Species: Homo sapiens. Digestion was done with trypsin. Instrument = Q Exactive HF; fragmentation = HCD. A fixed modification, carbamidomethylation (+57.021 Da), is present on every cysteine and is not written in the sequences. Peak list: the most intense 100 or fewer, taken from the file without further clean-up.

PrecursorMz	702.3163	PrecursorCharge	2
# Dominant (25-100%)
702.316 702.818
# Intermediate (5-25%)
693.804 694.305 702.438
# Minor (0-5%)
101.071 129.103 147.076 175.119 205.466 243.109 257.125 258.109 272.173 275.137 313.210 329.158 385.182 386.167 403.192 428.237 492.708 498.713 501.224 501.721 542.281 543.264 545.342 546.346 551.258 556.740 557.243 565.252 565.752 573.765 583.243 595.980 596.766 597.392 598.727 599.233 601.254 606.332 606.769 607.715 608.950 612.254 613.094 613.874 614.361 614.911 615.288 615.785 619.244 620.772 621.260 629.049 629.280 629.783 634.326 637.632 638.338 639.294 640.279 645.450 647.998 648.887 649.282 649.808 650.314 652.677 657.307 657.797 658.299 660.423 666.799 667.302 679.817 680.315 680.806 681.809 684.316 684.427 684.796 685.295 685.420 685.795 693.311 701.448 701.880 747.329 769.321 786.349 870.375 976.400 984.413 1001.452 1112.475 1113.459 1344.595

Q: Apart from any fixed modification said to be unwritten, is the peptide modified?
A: None to report.

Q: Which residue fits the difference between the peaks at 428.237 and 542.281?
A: The two peaks differ by 114.044; this matches asparagine (N), residue mass 114.043.

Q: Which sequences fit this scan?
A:
#1 RRDNDETNQQGA | secure, 99%

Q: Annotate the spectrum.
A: {"101.071": "imm(Q)", "147.076": "y2+", "243.109": "internal NQ", "257.125": "y3-H2O+", "258.109": "y3-NH3+", "275.137": "y3+", "313.210": "b2+", "385.182": "y4-H2O+", "386.167": "y4-NH3+", "403.192": "y4+", "428.237": "b3+", "492.708": "b8-NH3++", "501.224": "b8++", "542.281": "b4+", "556.740": "b9-NH3++", "557.243": "b9-NH3++ iso1", "565.252": "b9++", "565.752": "b9++ iso1", "601.254": "y6-NH3+", "620.772": "b10-NH3++", "629.280": "b10++", "629.783": "b10++ iso1", "639.294": "b5-H2O+", "640.279": "b5-NH3+", "649.282": "b11-NH3++", "657.307": "b5+", "657.797": "b11++", "658.299": "b11++ iso1", "693.311": "p-H2O++", "693.804": "p-NH3++", "694.305": "p-NH3++ iso1", "702.316": "p++", "702.818": "p++ iso1", "747.329": "y7+", "769.321": "b6-NH3+", "786.349": "b6+", "870.375": "b7-NH3+", "976.400": "y9+", "984.413": "b8-NH3+", "1001.452": "b8+", "1112.475": "b9-NH3+"}

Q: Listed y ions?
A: y2, y3, y4, y7 and y9.

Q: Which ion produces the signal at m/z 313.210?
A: Peak m/z 313.210 -> b2+: the first 2 residues (RR), charge 1+.